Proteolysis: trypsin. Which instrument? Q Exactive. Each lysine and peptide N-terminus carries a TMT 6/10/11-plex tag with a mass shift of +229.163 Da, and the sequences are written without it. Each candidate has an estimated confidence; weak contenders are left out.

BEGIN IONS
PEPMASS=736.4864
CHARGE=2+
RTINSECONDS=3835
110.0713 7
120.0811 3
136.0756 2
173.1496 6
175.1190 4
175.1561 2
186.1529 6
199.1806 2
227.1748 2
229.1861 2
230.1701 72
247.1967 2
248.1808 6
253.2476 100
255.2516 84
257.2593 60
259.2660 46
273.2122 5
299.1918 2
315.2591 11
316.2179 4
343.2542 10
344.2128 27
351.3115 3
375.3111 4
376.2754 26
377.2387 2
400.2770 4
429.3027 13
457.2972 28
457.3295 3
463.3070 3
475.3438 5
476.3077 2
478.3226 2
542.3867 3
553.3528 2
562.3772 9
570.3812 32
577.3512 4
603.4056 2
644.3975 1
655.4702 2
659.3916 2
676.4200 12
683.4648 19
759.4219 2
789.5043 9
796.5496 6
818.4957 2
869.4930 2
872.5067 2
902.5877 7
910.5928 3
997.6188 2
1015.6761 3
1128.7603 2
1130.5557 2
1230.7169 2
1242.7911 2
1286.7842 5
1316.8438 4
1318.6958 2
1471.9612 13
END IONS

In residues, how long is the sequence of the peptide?
Residue count: 9.

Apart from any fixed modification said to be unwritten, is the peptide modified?
No, none.

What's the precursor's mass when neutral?
1470.958 Da [(m/z − 1.00728) × 2].

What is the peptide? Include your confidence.
NLLLINSVK - 99%

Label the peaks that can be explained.
376.2754 [y(1)], 475.3438 [y(2)], 562.3772 [y(3)], 676.4200 [y(4)], 789.5043 [y(5)], 902.5877 [y(6)], 1015.6761 [y(7)], 1128.7603 [y(8)], 344.2128 [b(1)], 457.2972 [b(2)], 570.3812 [b(3)], 683.4648 [b(4)], 796.5496 [b(5)], 910.5928 [b(6)], 997.6188 [b(7)], 659.3916 [y(4)-NH3], 553.3528 [b(3)-NH3], 316.2179 [a(1)], 429.3027 [a(2)], 542.3867 [a(3)], 655.4702 [a(4)], 1471.9612 [parent], 230.1701 [whole tag]

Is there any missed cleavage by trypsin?
The peptide contains none.

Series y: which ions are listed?
y1, y2, y3, y4, y5, y6, y7 and y8.

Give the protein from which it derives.
REF/SRPP-like protein (KIW84_052887, A0A9D4WT07, Pisum sativum), residues 143 to 151.